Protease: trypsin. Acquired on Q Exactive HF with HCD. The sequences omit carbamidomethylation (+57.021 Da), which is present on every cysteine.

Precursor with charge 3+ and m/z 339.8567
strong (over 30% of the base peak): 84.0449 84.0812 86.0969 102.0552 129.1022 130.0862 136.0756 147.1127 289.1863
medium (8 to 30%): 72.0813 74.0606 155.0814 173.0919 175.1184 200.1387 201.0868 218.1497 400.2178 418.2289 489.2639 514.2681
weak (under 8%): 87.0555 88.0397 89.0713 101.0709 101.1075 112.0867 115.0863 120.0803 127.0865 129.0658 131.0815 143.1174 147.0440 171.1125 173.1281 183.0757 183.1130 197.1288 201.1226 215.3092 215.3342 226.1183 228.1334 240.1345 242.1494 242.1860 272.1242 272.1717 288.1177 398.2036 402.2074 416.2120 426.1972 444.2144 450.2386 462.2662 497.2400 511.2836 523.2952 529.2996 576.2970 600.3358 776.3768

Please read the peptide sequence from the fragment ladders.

The precursor m/z of 339.8567 at charge 3+ translates to a neutral mass of 1016.548 Da.

y ladder, starting at 19.018 for water plus a proton, read from the C-terminus:
y1 147.1127: +128.0949 = K
y2 218.1497: +71.0370 = A
y3 289.1863: +71.0366 = A
y4 418.2289: +129.0426 = E
y5 489.2639: +71.0350 = A
y6 576.2970: +87.0331 = S
y8 776.3768: +200.0798 = a gap, perhaps A + E
Subtract the last y ion from the whole peptide (MH+): 241.18 = a gap, perhaps K + L/I

In the b series, reading runs from the N-terminus and begins at a proton (1.007):
b2 242.1860: +241.1787 = a gap, perhaps K + L/I
b 529.2996: +287.1136 = a gap, perhaps T + W
b 600.3358: +71.0362 = A

Result: [gap 241.1787][gap 200.0798]SAEAAK, incomplete where a mass is shown.

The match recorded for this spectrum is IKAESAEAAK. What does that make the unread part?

- IK: calculated 241.179, observed 241.1787
- AE: calculated 200.080, observed 200.0798
Peptide mass: 1016.550 Da (calculated).

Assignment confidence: 0.99
Assigned peaks: 147.1127 y1+, 74.0606 y1++, 218.1497 y2+, 289.1863 y3+, 418.2289 y4+, 489.2639 y5+, 576.2970 y6+, 776.3768 y8+, 242.1860 b2+, 529.2996 b5+, 600.3358 b6+, 129.1022 y1-H2O+, 130.0862 y1-NH3+, 200.1387 y2-H2O+, 201.1226 y2-NH3+, 400.2178 y4-H2O+, 511.2836 b5-H2O+, 272.1242 int. AEA, 288.1177 int. AES, 416.2120 int. KAES, 84.0449 imm. E-H2O, 84.0812 imm. K-NH3, 86.0969 imm. L/I, 101.1075 imm. K, 102.0552 imm. E